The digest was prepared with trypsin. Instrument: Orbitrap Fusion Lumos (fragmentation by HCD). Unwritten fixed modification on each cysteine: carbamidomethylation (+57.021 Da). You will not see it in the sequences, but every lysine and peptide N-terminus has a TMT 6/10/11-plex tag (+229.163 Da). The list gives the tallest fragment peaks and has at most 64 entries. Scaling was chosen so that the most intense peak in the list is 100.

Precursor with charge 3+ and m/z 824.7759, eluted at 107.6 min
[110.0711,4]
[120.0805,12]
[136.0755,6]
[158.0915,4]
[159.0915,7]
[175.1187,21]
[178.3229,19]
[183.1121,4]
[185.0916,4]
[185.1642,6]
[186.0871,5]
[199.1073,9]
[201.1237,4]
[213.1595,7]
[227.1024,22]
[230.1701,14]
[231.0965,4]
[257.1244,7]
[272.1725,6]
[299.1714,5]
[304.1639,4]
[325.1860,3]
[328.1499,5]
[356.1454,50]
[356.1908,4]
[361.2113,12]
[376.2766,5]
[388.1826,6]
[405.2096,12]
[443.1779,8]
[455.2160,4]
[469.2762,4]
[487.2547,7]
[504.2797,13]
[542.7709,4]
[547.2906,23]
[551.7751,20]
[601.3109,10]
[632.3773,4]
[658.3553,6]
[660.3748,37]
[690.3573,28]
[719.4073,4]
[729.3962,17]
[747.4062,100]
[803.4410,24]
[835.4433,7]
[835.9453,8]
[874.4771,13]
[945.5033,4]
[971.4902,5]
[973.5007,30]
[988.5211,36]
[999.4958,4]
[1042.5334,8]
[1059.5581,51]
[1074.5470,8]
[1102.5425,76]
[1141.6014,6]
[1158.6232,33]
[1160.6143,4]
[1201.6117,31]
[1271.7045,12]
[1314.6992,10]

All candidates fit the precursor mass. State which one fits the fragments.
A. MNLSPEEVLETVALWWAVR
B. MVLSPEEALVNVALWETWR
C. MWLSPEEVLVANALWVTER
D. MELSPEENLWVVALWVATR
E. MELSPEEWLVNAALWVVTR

Option C, MWLSPEEVLVANALWVTER.

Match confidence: 0.99
Explained peaks: 158.0915 y1-NH3 | 159.0915 imm W | 175.1187 y1 | 183.1121 LS-H2O internal | 185.0916 SP internal | 185.1642 VL-CO internal | 186.0871 AN internal | 199.1073 PE-CO internal | 201.1237 LS internal | 213.1595 VL internal | 227.1024 PE internal | 230.1701 intact tag | 231.0965 TE internal | 257.1244 ANA internal | 299.1714 NAL internal | 304.1639 y2 | 356.1454 PEE internal | 356.1908 VANA internal | 361.2113 b1 | 388.1826 y3-NH3 | 405.2096 y3 | 443.1779 SPEE internal | 455.2160 PEEV internal | 487.2547 y4-NH3 | 504.2797 y4 | 547.2906 b2 | 632.3773 a3 | 660.3748 b3 | 690.3573 y5 | 719.4073 a4 | 729.3962 b4-H2O | 747.4062 b4 | 803.4410 y6 | 874.4771 y7 | 945.5033 a6 | 971.4902 y8-NH3 | 973.5007 b6 | 988.5211 y8 | 1042.5334 y9-NH3 | 1059.5581 y9 | 1074.5470 a7 | 1102.5425 b7 | 1141.6014 y10-NH3 | 1158.6232 y10 | 1201.6117 b8 | 1271.7045 y11 | 1314.6992 b9